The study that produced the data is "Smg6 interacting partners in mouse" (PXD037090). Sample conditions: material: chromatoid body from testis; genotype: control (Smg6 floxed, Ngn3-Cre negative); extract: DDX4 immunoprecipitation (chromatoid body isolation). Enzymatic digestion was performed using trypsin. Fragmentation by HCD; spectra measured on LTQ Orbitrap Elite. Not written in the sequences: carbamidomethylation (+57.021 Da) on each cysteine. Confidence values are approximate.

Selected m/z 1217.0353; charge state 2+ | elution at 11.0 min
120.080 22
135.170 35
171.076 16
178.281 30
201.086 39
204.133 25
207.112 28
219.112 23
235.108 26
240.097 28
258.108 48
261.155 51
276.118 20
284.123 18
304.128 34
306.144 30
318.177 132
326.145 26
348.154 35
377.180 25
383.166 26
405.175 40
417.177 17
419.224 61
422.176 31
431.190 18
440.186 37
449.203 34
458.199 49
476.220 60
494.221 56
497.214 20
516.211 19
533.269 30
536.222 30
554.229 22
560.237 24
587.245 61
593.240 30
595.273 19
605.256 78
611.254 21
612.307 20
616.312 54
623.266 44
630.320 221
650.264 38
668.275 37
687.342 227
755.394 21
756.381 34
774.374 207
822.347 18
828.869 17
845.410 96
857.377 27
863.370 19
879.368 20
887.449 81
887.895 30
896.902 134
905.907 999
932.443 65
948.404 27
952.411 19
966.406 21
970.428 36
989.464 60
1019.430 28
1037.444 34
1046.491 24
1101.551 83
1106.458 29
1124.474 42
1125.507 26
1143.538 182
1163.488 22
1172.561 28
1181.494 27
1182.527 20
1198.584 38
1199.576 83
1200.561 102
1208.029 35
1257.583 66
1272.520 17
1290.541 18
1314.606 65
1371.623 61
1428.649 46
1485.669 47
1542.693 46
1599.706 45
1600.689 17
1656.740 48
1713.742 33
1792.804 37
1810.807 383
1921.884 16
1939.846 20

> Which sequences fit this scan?
TSSFAEPGGGGGGGGGGPGGSASGPGGTGGGK
Confidence: confident, 99%
Lower-ranked matches: none

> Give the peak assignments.
905.91,y26++
1810.81,y26
687.34,y9
630.32,y8
774.37,y10
1143.54,y15
896.90,y26-H2O++
318.18,y4
1200.56,y16
845.41,y11
605.26,b6-H2O
1257.58,y17
932.44,y12
1314.61,y18
1371.62,y19
419.22,y5
989.46,y13
494.22,b5
261.16,y3
258.11,b3-H2O
1656.74,y24
1485.67,y21
1428.65,y20
1542.69,y22
1599.71,y23
623.27,b6
405.18,b4-H2O
201.09,int(AE)
1792.80,y26-H2O
970.43,y27++
348.15,int(FAE)
1208.03,p-H2O++
1713.74,y25
533.27,y7
306.14,int(SFA)
207.11,int(SF-CO)
948.40,b11
857.38,y25++
235.11,int(SF)
326.15,int(PGGGG)
383.17,int(PGGGGG)
204.13,y2
1046.49,y14
219.11,int(FA)
120.08,Imm-F
1939.85,y27
276.12,b3
612.31,y8-H2O
595.27,a6
284.12,int(EPG)
1290.54,b17
828.87,y24++
1272.52,b17-H2O
171.08,b2-H2O

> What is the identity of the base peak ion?
m/z 905.907 is identified as y26++, representing the last 26 residues (PGGGGGGGGGGPGGSASGPGGTGGGK), charge 2+.

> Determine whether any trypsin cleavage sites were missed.
It has none.

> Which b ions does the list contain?
b3, b5, b6, b11 and b17.

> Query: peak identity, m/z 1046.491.
The identity of the m/z 1046.491 peak is y14: the last 14 residues (GGSASGPGGTGGGK), charge 1+.